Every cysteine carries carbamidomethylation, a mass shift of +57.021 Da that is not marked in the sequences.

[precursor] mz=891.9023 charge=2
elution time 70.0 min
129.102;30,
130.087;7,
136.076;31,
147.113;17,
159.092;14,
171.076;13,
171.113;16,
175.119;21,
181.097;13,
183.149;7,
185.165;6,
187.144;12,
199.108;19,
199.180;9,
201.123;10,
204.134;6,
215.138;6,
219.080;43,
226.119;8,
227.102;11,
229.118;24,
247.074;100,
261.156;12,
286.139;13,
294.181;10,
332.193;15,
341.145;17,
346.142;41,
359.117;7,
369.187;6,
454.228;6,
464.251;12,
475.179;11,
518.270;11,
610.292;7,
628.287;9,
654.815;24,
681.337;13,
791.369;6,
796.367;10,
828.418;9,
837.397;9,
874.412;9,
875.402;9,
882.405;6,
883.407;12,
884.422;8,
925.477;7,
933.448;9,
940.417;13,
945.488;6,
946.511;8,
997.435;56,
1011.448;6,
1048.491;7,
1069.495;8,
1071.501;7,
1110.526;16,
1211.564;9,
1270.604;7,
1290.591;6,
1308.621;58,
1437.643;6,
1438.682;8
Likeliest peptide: DMVEPTIGGSDYWANK
Chance of being right: 99%
Modifications: none; Error: -1.7 ppm; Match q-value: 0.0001; From protein: C-CAP/cofactor C-like domain-containing protein (Esi_0124_0040, D7FIY2); Residues: 127-142; Organism: Ectocarpus siliculosus; Measured neutral mass: 1781.790 Da
What each peak is:
m/z 129.10: y1-H2O
m/z 130.09: y1-NH3
m/z 136.08: immonium Y
m/z 147.11: y1
m/z 159.09: immonium W
m/z 171.11: IG internal
m/z 181.10: PT-H2O internal
m/z 187.14: TI-CO internal
m/z 199.11: PT internal
m/z 201.12: VE-CO internal
m/z 215.14: TI internal
m/z 219.08: a2
m/z 227.10: EP internal
m/z 229.12: VE internal
m/z 247.07: b2
m/z 261.16: y2
m/z 332.19: y3
m/z 346.14: b3
m/z 475.18: b4
m/z 518.27: y4
m/z 654.82: y12^2
m/z 681.34: y5
m/z 796.37: y6
m/z 882.41: b9-H2O
m/z 883.41: y7
m/z 940.42: y8
m/z 997.44: y9
m/z 1110.53: y10
m/z 1211.56: y11
m/z 1308.62: y12

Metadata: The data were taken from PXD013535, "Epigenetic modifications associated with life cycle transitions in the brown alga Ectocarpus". The sample was obtained from Ectocarpus siliculosus. Sample conditions: strain: Ec32; material: histones from isolated nuclei; extract: acid-extracted histones, SDS-PAGE gel band, protease digest. The protease here was trypsin. The measurements used Q Exactive HF-X as the mass spectrometer and HCD for fragmentation.